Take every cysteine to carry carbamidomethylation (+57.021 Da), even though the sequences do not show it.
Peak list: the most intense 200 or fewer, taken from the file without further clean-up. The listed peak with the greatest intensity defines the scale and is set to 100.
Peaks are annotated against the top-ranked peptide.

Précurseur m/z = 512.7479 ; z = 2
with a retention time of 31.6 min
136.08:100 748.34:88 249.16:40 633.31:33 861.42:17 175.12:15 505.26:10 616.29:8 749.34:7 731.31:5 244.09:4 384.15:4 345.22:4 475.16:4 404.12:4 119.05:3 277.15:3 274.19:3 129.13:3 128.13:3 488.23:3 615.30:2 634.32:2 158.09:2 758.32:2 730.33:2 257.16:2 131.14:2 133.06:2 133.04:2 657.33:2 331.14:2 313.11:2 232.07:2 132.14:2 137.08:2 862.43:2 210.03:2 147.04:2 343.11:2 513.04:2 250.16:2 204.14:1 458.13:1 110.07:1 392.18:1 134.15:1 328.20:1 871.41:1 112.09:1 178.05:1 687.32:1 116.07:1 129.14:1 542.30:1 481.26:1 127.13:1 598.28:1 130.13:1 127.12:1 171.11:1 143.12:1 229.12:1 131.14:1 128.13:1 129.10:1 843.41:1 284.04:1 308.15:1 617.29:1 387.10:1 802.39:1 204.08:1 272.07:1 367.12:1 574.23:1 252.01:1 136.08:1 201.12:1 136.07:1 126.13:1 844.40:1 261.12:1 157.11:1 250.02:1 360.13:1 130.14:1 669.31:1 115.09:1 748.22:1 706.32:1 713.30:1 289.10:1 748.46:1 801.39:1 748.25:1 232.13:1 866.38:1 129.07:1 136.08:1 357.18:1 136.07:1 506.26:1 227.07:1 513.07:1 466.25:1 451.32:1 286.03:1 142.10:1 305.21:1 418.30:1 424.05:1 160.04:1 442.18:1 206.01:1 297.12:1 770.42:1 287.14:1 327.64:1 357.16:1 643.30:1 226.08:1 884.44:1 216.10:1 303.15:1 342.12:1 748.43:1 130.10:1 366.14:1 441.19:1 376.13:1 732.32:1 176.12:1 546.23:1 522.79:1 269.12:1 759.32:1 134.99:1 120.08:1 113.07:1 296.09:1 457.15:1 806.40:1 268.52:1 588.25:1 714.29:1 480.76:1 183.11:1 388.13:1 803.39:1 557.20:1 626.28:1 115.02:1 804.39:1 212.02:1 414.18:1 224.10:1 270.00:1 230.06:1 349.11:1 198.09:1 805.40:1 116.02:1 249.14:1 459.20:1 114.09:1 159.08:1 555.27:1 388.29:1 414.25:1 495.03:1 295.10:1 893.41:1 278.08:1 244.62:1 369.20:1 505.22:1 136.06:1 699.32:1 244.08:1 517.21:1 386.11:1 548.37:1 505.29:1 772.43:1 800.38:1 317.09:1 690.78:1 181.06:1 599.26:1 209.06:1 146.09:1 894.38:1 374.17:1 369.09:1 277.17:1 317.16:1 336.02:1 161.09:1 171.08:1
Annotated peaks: y1 = 175.12, y2 = 274.19, y3 = 345.22, y4 = 505.26, y5 = 633.31, y5^2 = 317.16, y6 = 748.34, y7 = 861.42, b2 = 277.15, b3 = 392.18, y1-H2O = 157.11, y1-NH3 = 158.09, y2-NH3 = 257.16, y3-NH3 = 328.20, y4-NH3 = 488.23, y4-NH3^2 = 244.62, y5-NH3 = 616.29, y6-H2O = 730.33, y6-NH3 = 731.31, y7-H2O = 843.41, y7-NH3 = 844.40, b3-H2O = 374.17, a2 = 249.16, int. AV-CO = 143.12, int. AV = 171.11, int. ID-CO = 201.12, int. CA-CO = 204.08, int. DQ-CO = 216.10, int. ID = 229.12, int. CA = 232.07, int. DQ = 244.09, int. QC = 289.10, int. CAV = 331.14, int. IDQ = 357.18, int. QCA = 360.13, int. DQC = 404.12, int. QCAV = 459.20, int. DQCA = 475.16, int. IDQC = 517.21, imm R-NH3 = 112.09, imm C(cam) = 133.04, imm Y = 136.08, imm Y+i = 137.08, y1+i = 176.12, a2+i = 250.16, y4+i = 506.26, y5-NH3+i = 617.29, y5+i = 634.32, y6-NH3+i = 732.32, y6+i = 749.34, y7+i = 862.43
Matches:
1) YIDQCAVR (very strong)
Mods: only the fixed ones
Elemental formula: C43H69N13O14S
Share of listed intensity explained: 79%
Observed mass: 1023.481 Da
Peptide ends: one end was not made by the enzyme
Order not shown by the fragments: none

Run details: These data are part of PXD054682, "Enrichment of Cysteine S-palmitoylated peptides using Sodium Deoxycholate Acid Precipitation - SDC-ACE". Organisms in this study: Acyrthosiphon pisum and Mus musculus. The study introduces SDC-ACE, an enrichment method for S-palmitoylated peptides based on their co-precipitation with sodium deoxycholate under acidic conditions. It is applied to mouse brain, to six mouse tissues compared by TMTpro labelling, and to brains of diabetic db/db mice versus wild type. The sample: material: tissue membrane protein fraction (pooled TMT mix of six tissues); tmt channels: kidney, heart, brain, liver, brown adipose tissue, white adipose tissue (2 replicates each), tissue mixture; extract: SDC-ACE enriched de-palmitoylated peptides; method: TMTpro labelling, high pH RP fractionation, Orbitrap Exploris 480, HCD; fraction: high pH fraction 02. enzyme=trypsin. MS2 fragmentation method: HCD.